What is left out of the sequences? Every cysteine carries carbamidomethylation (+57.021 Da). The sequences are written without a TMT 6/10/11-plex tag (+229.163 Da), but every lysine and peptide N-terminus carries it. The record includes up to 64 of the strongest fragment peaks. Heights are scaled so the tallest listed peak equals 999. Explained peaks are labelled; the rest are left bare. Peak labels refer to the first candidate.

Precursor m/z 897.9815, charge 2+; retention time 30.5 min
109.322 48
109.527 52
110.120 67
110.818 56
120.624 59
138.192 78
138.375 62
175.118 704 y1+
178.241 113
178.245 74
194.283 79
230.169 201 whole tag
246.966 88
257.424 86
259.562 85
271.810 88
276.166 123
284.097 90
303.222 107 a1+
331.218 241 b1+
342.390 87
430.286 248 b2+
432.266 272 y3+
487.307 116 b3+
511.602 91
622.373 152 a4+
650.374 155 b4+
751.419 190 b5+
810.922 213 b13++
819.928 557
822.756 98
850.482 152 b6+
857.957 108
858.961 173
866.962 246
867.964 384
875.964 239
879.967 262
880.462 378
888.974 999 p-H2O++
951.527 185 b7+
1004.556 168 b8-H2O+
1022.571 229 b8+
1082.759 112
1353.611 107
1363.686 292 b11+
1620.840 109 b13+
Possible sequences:
#1 TVGYTVTAPEDTRR (95%)
Molecular formula: C74[13C]4H128N21[15N]O26
Organism: Felis catus

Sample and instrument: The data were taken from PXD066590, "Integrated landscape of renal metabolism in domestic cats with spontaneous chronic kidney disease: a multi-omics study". Species of origin: Felis catus. The sample: material: kidney cortex. Proteins were cut into peptides with trypsin. MS instrument: Orbitrap Fusion Lumos.